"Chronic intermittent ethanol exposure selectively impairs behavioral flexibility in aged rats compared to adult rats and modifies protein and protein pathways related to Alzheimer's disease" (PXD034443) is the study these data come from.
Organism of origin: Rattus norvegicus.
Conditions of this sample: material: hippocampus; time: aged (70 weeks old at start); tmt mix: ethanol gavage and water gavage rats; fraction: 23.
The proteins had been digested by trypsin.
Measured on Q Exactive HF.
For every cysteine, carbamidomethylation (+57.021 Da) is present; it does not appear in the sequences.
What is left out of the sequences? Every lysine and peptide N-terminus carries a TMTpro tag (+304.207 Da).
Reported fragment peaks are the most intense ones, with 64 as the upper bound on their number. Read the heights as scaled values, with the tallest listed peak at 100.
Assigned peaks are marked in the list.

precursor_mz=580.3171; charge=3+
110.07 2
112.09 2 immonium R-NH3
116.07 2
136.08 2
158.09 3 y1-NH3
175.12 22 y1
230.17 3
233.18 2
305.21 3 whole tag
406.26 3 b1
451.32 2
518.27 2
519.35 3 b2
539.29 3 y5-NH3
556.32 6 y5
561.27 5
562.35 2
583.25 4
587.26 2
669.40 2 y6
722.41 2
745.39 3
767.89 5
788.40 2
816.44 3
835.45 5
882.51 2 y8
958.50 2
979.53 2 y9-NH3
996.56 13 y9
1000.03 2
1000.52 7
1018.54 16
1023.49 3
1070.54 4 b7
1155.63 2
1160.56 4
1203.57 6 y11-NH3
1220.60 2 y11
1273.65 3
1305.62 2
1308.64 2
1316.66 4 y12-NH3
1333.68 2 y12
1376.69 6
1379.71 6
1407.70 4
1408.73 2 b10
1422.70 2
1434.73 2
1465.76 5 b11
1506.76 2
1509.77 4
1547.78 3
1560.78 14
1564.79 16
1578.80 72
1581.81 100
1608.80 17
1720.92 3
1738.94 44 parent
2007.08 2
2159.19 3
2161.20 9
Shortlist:
  TLSDNVNLPQGVR and a sodium ion in place of a proton (+21.982 Da), position not fixed by the fragments (prob. 90%)
Observed mass: 1737.929 Da